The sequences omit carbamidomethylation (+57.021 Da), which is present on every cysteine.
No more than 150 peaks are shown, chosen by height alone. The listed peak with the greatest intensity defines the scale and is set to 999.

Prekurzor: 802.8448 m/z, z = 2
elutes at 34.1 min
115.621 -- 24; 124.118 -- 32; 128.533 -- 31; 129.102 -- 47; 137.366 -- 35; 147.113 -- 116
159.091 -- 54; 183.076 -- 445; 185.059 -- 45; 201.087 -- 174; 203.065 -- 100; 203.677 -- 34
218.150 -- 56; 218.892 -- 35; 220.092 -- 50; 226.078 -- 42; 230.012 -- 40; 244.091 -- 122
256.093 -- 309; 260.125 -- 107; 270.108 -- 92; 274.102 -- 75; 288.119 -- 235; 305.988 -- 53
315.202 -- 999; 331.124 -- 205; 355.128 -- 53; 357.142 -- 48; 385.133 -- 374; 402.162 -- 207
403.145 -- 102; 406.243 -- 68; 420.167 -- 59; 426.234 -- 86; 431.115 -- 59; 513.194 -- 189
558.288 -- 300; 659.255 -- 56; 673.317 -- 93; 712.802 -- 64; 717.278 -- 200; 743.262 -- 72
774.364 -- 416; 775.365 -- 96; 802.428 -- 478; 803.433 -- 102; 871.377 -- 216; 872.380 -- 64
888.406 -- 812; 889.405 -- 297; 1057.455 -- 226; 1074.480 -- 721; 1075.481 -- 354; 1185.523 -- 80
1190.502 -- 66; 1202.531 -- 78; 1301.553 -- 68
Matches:
1. [+42.0106]-SASDQWNTDNEPAK, 0.99
Molecular formula: C66H97N19O28 | Calculated mass: 1603.6750 Da | Precursor mass error: +0.0 ppm | Backbone bonds with an ion: 11 of 13 | From protein: Ephexin-1 (NGEF, Q8N5V2) | Species: Homo sapiens | Residues the ladder does not order: S1-A2, N10-E11
Interpreted peaks: 315.202 y3, 888.406 y8, 1074.480 y9, 183.076 b2-H2O, 774.364 y7, 385.133 b4-H2O, 1075.481 y9 13C, 256.093 int. ASD-H2O, 558.288 y5, 889.405 y8 13C, 288.119 b3, 1057.455 y9-NH3, 871.377 y8-NH3, 402.162 int. ASDQ, 331.124 int. SDQ, 717.278 b6, 513.194 b5-H2O, 201.087 b2, 244.091 int. DQ, 147.113 y1, 260.125 a3, 403.145 b4, 203.065 int. SD, 775.365 y7 13C, 673.317 y6, 270.108 b3-H2O, 426.234 y4-H2O, 1185.523 y10-NH3, 1202.531 y10, 274.102 int. ASD, 872.380 y8-NH3 13C, 218.150 y2, 159.091 imm W, 129.102 y1-H2O

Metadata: The specimen is from Homo sapiens. Proteolytic enzyme: trypsin. Tandem mass spectra were obtained by HCD.